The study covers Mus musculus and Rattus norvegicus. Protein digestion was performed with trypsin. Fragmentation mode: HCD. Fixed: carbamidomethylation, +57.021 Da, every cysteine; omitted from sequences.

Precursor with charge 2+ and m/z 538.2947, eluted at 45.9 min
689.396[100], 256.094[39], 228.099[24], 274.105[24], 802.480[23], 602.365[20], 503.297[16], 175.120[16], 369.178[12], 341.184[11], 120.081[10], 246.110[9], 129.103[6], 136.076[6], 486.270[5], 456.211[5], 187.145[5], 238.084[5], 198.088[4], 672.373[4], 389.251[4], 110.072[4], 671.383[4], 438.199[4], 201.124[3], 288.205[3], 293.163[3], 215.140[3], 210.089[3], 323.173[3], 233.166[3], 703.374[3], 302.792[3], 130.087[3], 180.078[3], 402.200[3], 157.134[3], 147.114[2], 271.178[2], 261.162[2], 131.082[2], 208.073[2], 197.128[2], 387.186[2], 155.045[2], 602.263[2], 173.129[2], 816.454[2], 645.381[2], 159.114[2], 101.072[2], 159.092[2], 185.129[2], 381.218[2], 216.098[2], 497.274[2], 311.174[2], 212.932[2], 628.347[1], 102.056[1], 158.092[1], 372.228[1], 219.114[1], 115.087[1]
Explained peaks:
175.120 → y1 +R
288.205 → y2 +L
389.251 → y3 +T
503.297 → y4 +N
602.365 → y5 +V
689.396 → y6 +S
802.480 → y7 +I
274.105 → b3 +[+27.9949]-SGT
387.186 → b4 +I
158.092 → y1-NH3
271.178 → y2-NH3
372.228 → y3-NH3
486.270 → y4-NH3
671.383 → y6-H2O
672.373 → y6-NH3
155.045 → b2-H2O
256.094 → b3-H2O
369.178 → b4-H2O
456.211 → b5-H2O
246.110 → a3
173.129 → internal-IS-CO
187.145 → internal-TI-CO
197.128 → internal-TI-H2O
198.088 → internal-NT-H2O
201.124 → internal-IS
215.140 → internal-TI
216.098 → internal-NT
402.200 → internal-SVNT
Best hit: [+27.9949]-SGTISVNTLR
Estimated confidence: 85%
Not ruled out: none found
Molecular formula: C44H78N14O17
Precursor error: +7.3 ppm
Share of listed intensity explained: 71%
Bonds covered: 7 of 9
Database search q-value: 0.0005
Stretches of unproven order: S1-T3